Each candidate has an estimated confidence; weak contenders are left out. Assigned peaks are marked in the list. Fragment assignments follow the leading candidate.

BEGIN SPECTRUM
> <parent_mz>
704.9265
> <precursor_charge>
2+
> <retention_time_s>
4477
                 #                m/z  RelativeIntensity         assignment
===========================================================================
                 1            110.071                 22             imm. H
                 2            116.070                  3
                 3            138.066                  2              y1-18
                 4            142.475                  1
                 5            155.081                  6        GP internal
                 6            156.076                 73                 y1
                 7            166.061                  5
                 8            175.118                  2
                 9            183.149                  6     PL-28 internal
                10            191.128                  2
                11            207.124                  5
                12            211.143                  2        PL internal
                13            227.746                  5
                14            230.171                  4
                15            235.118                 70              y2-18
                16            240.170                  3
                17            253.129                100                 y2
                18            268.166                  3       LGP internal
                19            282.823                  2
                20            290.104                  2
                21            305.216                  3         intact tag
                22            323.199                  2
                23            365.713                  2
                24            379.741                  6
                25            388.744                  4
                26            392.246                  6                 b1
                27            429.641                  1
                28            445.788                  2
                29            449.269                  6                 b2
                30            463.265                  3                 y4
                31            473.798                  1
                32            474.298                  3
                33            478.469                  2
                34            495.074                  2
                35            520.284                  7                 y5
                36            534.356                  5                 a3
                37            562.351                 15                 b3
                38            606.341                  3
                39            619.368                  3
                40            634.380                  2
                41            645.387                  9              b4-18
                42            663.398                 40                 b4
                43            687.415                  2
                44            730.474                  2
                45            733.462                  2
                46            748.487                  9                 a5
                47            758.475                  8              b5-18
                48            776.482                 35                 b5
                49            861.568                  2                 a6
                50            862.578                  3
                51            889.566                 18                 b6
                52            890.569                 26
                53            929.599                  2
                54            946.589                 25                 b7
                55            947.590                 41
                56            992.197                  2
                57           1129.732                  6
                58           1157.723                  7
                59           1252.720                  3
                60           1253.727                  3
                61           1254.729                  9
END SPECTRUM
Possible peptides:
1) [+304.2071]-SGLTLLGPLPH: confident, 99%
PTMs: a TMTpro tag on the N-terminus; Monoisotopic mass: 1407.8410 Da; Share of listed intensity explained: 74%; Backbone bonds with an ion: 9 of 10; From protein: Espin-like protein (ESPNL, Q6ZVH7); Residues: 943-953; Taxon: Homo sapiens; Measured neutral mass: 1407.838 Da; Specificity: one end was not made by the enzyme; Order not shown by the fragments: P8-L9

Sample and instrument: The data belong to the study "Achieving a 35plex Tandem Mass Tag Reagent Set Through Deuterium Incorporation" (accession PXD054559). Origin (species): Homo sapiens. Recorded for this sample: material: cells. The digestion used trypsin. Method used for fragmentation: HCD.